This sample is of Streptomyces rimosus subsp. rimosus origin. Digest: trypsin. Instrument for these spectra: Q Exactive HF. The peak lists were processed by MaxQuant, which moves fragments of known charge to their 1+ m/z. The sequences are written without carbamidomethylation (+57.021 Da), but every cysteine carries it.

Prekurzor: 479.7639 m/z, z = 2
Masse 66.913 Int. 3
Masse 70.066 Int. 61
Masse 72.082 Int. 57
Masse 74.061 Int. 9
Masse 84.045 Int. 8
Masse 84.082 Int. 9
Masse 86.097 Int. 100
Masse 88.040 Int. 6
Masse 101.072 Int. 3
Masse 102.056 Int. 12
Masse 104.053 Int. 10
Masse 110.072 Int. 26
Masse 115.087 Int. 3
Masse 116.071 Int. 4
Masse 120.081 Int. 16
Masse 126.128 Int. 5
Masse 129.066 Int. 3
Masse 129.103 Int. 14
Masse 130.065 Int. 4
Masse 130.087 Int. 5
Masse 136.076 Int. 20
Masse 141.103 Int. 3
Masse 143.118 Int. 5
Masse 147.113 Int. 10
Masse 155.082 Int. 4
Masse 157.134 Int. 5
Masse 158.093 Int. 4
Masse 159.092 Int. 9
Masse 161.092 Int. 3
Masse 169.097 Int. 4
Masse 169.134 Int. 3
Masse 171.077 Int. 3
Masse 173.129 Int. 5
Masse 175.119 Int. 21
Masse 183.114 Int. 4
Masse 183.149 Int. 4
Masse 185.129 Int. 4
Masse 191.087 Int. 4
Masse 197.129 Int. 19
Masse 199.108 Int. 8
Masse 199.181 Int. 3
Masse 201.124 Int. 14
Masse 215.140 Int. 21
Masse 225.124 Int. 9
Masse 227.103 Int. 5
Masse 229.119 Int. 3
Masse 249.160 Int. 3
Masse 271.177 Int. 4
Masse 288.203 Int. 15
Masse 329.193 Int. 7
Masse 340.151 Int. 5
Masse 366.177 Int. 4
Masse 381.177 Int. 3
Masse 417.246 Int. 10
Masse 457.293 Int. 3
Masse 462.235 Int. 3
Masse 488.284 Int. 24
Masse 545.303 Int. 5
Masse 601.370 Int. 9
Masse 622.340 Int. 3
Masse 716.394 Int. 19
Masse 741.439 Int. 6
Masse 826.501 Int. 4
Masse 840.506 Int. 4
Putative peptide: ELDLAELR - confident, 99%
Modified residues: none
Theoretical neutral mass: 957.5131 Da
Mass error: +0.1 ppm
Explained intensity: 39%
Backbone bonds with an ion: 6 of 7
From protein: Multidrug resistance ABC transporter ATP-binding/permease protein BmrA (bmrA2, A0ABY3Z1Y5)
Order taken from the database: E1-L2
Fragment matches: 175.119 y1 +R | 288.203 y2 +L | 417.246 y3 +E | 488.284 y4 +A | 601.370 y5 +L | 716.394 y6 +D | 158.093 y1-NH3 | 271.177 y2-NH3 | 225.124 b2-H2O | 340.151 b3-H2O | 102.056 a1 | 215.140 a2 | 84.045 imm E-H2O | 86.097 imm L/I | 88.040 imm D